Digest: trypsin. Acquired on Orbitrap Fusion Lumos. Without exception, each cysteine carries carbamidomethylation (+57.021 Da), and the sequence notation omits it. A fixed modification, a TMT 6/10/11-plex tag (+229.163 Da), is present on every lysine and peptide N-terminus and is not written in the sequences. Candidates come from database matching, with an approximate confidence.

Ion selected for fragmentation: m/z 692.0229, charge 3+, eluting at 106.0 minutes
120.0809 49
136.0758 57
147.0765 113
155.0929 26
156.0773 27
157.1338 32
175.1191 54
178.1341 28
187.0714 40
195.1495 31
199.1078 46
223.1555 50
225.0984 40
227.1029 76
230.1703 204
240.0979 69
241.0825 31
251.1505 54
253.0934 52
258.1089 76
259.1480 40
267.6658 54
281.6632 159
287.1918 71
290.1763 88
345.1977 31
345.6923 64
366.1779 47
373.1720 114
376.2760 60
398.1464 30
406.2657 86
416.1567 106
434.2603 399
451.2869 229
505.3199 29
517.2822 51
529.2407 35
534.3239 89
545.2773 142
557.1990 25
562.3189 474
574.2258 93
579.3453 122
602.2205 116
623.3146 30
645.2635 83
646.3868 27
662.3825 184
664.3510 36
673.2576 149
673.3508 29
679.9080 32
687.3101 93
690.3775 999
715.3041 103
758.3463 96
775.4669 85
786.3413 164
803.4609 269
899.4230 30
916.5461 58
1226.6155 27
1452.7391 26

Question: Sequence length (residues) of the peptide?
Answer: Number of residues: 16.

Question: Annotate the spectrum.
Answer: 147.0765 (y1), 373.1720 (y3), 623.3146 (y5), 287.1918 (b1), 434.2603 (b2), 562.3189 (b3), 690.3775 (b4), 803.4609 (b5), 916.5461 (b6), 258.1089 (y2-18), 673.3508 (b4-17), 406.2657 (a2), 534.3239 (a3), 662.3825 (a4), 775.4669 (a5), 187.0714 (int(GE)), 199.1078 (int(PE-28)), 223.1555 (int(HL-28)), 225.0984 (int(DH-28)), 227.1029 (int(PE)), 251.1505 (int(HL)), 253.0934 (int(DH)), 366.1779 (int(DHL)), 416.1567 (int(YDH)), 529.2407 (int(YDHL)), 120.0809 (immonium F), 136.0758 (immonium Y), 230.1703 (whole tag)

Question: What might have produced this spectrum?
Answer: GFQQILAGEYDHLPEQ - high, 99%

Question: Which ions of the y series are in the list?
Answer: y1, y3 and y5.

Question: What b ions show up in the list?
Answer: b1, b2, b3, b4, b5 and b6.

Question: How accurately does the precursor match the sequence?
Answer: +4.7 ppm, based on a calculated m/z of 692.0196.